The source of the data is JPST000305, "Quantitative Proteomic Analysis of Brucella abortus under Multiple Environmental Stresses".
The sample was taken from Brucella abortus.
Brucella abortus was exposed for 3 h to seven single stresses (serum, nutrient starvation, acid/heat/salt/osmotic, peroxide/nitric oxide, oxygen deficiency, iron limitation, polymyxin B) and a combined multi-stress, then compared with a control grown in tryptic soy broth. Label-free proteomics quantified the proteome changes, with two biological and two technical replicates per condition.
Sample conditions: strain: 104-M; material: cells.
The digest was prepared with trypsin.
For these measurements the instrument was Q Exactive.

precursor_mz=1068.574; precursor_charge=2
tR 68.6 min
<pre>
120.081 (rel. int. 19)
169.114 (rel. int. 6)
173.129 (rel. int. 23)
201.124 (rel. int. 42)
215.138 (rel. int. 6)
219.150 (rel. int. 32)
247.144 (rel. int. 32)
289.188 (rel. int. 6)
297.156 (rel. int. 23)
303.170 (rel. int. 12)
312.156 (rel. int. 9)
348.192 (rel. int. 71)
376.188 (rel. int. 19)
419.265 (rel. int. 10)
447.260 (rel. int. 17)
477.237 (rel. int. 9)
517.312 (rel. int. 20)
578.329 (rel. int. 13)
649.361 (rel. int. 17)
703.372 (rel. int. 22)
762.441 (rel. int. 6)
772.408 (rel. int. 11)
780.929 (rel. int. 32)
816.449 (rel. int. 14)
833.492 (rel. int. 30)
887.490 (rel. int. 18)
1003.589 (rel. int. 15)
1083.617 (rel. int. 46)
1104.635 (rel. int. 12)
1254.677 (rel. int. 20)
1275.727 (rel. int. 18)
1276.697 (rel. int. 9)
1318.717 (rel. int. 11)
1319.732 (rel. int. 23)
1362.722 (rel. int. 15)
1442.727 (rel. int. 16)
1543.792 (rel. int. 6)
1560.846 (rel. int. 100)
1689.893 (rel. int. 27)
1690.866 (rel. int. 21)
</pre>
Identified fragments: 120.081 is imm. F | 173.129 is a2+ | 201.124 is b2+ | 219.150 is int(VF-CO) | 247.144 is int(VF) | 289.188 is y3+ | 348.192 is b3+ | 376.188 is int(FVE) | 419.265 is a4+ | 447.260 is b4+ | 578.329 is y6+ | 649.361 is y7+ | 762.441 is y8+ | 772.408 is y17-NH3++ | 780.929 is y17++ | 816.449 is y9-NH3+ | 833.492 is y9+ | 1003.589 is y11+ | 1104.635 is y12+ | 1275.727 is y14+ | 1362.722 is y15+ | 1543.792 is y17-NH3+ | 1560.846 is y17+ | 1689.893 is y18+
What it could be:
* TVFVEPTSGNTGIALAFAAAAK | 0.99
Mods: none; Calculated monoisotopic mass: 2135.1263 Da; Share of listed intensity explained: 69%; Cleavages seen: 13 of 21; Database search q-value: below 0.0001; From protein: cysteine synthase (BAB1_1968, Q2YLV2); Position in protein: 83-104; Taxon: Brucella abortus
Likely co-fragmented peptide: TSQPAQPAPAPGADLC[+57.0215]AQGMGNPVAIADALSAR (3+, m/z 1068.53): 517.312 is y5+ | 703.372 is y7+ | 887.490 is y9+ | 1083.617 is y11+ | 1254.677 is y13+